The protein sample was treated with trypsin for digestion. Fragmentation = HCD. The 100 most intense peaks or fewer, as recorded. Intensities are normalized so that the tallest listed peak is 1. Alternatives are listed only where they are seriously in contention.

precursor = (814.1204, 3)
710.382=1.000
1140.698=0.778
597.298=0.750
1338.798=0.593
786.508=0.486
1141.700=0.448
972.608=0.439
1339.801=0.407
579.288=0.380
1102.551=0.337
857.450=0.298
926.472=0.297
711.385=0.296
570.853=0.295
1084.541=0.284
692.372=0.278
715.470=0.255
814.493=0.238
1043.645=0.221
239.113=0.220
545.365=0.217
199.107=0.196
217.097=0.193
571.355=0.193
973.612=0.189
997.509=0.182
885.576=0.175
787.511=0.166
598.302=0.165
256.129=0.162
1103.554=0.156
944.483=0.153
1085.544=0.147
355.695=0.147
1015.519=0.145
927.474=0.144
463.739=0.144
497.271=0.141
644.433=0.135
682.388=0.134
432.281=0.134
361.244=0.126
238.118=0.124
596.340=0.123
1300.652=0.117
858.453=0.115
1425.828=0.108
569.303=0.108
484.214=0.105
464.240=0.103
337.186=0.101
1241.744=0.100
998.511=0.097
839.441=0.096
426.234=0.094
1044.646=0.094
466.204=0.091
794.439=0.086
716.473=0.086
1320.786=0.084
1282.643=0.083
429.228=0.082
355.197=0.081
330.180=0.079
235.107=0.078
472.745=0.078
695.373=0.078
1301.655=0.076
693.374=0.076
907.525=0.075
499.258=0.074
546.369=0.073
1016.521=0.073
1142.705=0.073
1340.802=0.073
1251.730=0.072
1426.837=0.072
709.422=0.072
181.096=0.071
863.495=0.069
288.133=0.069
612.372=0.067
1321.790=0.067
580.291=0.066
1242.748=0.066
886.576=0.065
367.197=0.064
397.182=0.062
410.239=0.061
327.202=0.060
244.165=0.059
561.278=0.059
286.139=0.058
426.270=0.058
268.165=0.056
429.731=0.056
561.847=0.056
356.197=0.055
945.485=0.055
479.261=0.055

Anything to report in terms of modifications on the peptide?
No.

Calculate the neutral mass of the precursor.
Taking the proton mass 1.00728 off the m/z and then multiplying by 3 gives 2439.339 Da.

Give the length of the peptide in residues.
25 residues.

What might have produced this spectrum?
  HTASSLIFSASPTPASVAAVLATLK, 0.99

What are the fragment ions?
181.096,internal PT-H2O
199.107,internal PT
217.097,internal FS-H2O
235.107,internal FS
238.118,internal ASP-H2O
239.113,b2
256.129,internal ASP
286.139,internal SPT
355.197,internal PASV
355.695,b7++
356.197,b7++ iso1
361.244,y3
367.197,internal PTPA
397.182,b4
426.234,internal PASVA
429.228,b8++
429.731,b8++ iso1
432.281,y4
463.739,b9-H2O++
464.240,b9-H2O++ iso1
466.204,b5-H2O
472.745,b9++
484.214,b5
497.271,internal PASVAA
499.258,b10-H2O++
545.365,y5
546.369,y5 iso1
561.847,y12-H2O++
569.303,a6
570.853,y12++
571.355,y12++ iso1
579.288,b6-H2O
580.291,b6-H2O iso1
597.298,b6
598.302,b6 iso1
612.372,y13-H2O++
644.433,y6
682.388,a7
692.372,b7-H2O
693.374,b7-H2O iso1
710.382,b7
711.385,b7 iso1
715.470,y7
716.473,y7 iso1
786.508,y8
787.511,y8 iso1
839.441,b8-H2O
857.450,b8
858.453,b8 iso1
885.576,y9
886.576,y9 iso1
926.472,b9-H2O
927.474,b9-H2O iso1
944.483,b9
945.485,b9 iso1
972.608,y10
973.612,y10 iso1
997.509,b10-H2O
998.511,b10-H2O iso1
1015.519,b10
1016.521,b10 iso1
1043.645,y11
1044.646,y11 iso1
1084.541,b11-H2O
1085.544,b11-H2O iso1
1102.551,b11
1103.554,b11 iso1
1140.698,y12
1141.700,y12 iso1
1142.705,y12 iso2
1241.744,y13
1242.748,y13 iso1
1282.643,b13-H2O
1300.652,b13
1301.655,b13 iso1
1320.786,y14-H2O
1321.790,y14-H2O iso1
1338.798,y14
1339.801,y14 iso1
1340.802,y14 iso2
1425.828,y15
1426.837,y15 iso1

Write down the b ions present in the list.
b2, b4, b5, b6, b7, b8, b9, b10, b11 and b13.

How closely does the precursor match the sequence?
The theoretical value, m/z 814.1197, yields a relative error of +0.8 ppm.

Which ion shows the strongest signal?
m/z 710.382 is due to b7, that is, the first 7 residues (HTASSLI), charge 1+.